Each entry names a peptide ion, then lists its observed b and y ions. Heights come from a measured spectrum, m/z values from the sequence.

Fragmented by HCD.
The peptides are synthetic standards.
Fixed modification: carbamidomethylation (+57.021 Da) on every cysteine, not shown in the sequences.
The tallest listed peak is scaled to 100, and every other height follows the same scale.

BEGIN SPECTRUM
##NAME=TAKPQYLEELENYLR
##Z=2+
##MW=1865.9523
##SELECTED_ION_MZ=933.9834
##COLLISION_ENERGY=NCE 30
[1566.780,100] y12
[1469.727,4] y11
[1341.668,30] y10
[1178.605,28] y9
[1065.521,25] y8
[936.479,16] y7
[847.941,48] y13^2
[807.436,13] y6
[783.894,63] y12^2
[694.352,7] y5
[689.362,5] b6
[565.309,5] y4
[526.298,5] b5
[398.240,4] b4
[301.187,5] b3
[175.119,19] y1
END SPECTRUM

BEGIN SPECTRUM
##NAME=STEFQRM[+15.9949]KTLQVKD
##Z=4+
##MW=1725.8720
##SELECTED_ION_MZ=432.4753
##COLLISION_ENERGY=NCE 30
[705.382,39] y11^2
[703.398,28] y6
[631.848,30] y10^2
[602.351,25] y5
[567.819,15] y9^2
[547.287,58] y13^3
[513.605,100] y12^3
[489.267,26] y4
[470.590,80] y11^3
[361.208,37] y3
[262.140,94] y2
[189.087,66] b2
[134.045,71] y1
END SPECTRUM

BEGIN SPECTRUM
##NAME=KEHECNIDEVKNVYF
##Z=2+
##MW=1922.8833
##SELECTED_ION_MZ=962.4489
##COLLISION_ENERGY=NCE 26
[1382.637,5] b11
[1254.542,17] b10
[1155.474,10] b9
[1026.431,9] b8
[1013.494,3] y8
[911.404,8] b7
[879.909,72] b14^2
[833.880,12] y13^2
[798.378,100] b13^2
[769.424,3] y6
[748.844,30] b12^2
[691.822,8] b11^2
[684.277,3] b5
[670.356,9] y5
[627.775,3] b10^2
[578.240,3] b9^2
[542.261,3] y4
[524.246,6] b4
[513.719,2] b8^2
[395.204,5] b3
[329.150,8] y2
END SPECTRUM